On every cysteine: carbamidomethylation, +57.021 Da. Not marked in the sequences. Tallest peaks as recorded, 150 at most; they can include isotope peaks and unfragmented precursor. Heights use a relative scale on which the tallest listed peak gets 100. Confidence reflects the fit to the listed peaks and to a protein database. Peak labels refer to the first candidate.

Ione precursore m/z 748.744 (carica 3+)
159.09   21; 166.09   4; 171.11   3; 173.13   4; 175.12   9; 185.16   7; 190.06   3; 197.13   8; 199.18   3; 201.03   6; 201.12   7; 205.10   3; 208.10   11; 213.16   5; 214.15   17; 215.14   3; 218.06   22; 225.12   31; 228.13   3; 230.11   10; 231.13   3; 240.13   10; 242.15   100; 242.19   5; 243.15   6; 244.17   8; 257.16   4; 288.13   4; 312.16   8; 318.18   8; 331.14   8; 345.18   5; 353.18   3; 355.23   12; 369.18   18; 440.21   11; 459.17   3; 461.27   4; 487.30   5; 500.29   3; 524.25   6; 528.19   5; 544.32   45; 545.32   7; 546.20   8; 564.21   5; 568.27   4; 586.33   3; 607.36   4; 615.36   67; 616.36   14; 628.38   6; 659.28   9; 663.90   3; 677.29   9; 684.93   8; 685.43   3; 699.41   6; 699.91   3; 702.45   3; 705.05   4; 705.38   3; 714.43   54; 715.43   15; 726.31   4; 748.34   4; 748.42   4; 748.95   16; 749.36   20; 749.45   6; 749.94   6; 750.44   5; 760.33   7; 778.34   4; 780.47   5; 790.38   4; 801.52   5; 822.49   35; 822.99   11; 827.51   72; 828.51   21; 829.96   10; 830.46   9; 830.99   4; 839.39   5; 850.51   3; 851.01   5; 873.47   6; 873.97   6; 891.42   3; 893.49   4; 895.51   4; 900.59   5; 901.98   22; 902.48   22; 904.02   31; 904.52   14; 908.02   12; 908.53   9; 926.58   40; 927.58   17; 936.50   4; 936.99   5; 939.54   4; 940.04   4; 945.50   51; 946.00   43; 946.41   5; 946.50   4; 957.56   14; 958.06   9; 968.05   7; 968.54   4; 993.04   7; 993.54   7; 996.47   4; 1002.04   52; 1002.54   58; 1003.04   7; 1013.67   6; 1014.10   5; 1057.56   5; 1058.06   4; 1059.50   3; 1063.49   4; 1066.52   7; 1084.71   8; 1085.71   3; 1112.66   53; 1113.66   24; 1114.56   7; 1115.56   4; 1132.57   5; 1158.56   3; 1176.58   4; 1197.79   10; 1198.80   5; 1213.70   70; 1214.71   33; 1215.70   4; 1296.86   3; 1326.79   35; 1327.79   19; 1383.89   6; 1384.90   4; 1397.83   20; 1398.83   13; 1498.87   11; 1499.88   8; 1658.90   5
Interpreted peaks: b2 at 242.15; y8 at 827.51; y11 at 1213.70; y6 at 615.36; y19 2+ 13C at 1002.54; y7 at 714.43; y10 at 1112.66; y19 2+ at 1002.04; y18 2+ at 945.50; y5 at 544.32; y18 2+ 13C at 946.00; y9 at 926.58; y12 at 1326.79; y11 13C at 1214.71; b2-NH3 at 225.12; y10 13C at 1113.66; y17 2+ at 901.98; y17 2+ 13C at 902.48; y8 13C at 828.51; W immonium at 159.09; y13 at 1397.83; y12 13C at 1327.79; a2 at 214.15; y9 13C at 927.58; y7 13C at 715.43; y6 13C at 616.36; y13 13C at 1398.83; b3 at 355.23; y14 at 1498.87; y15 2+ at 829.96; y15 2+ 13C at 830.46; int. LT-H2O at 197.13; y14 13C at 1499.88; y2 at 244.17; y5 13C at 545.32; y19-H2O 2+ 13C at 993.54; int. VL-CO at 185.16; y19-H2O 2+ at 993.04; int. LS at 201.12; b11-H2O at 1114.56; y19 2+ 13C2 at 1003.04; y16 2+ 13C at 873.97; y13 2+ at 699.41; y16 2+ at 873.47; b2 13C at 243.15; y4 at 487.30; y18-H2O 2+ 13C at 936.99; y20-NH3 2+ at 1057.56; b11 at 1132.57; int. VL at 213.16; int. LSGS at 345.18; y15 at 1658.90; y18-H2O 2+ at 936.50; y11 2+ at 607.36; y18 2+ 13C2 at 946.50; int. LS-CO at 173.13; y20-NH3 2+ 13C at 1058.06; int. TW at 288.13; b11-H2O 13C at 1115.56; y11 13C2 at 1215.70; int. VAG at 228.13; y12 2+ at 663.90; y13 2+ 13C at 699.91; int. VA at 171.11; int. LTWV at 500.29; int. LT at 215.14
Leading candidate: LQLSGSCTALTWVLVAGSRPK, probability 0.99
Modifications: only the fixed ones
Chemical formula: C99H166N28O29S
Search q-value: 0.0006
Species: Drosophila melanogaster
Neutral mass: 2243.210 Da
Peptide ends: one end was not made by the enzyme

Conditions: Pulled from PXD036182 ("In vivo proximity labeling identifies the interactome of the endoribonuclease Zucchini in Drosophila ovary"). Origin (species): Drosophila melanogaster. Sample conditions: material: ovary; genotype: transgenic Zucchini-TurboID; treatment: bait: Zucchini-TurboID; extract: streptavidin-enriched biotinylated peptides. The peptides come from proteins digested with trypsin. Acquisition details: instrument Orbitrap Eclipse, fragmentation HCD.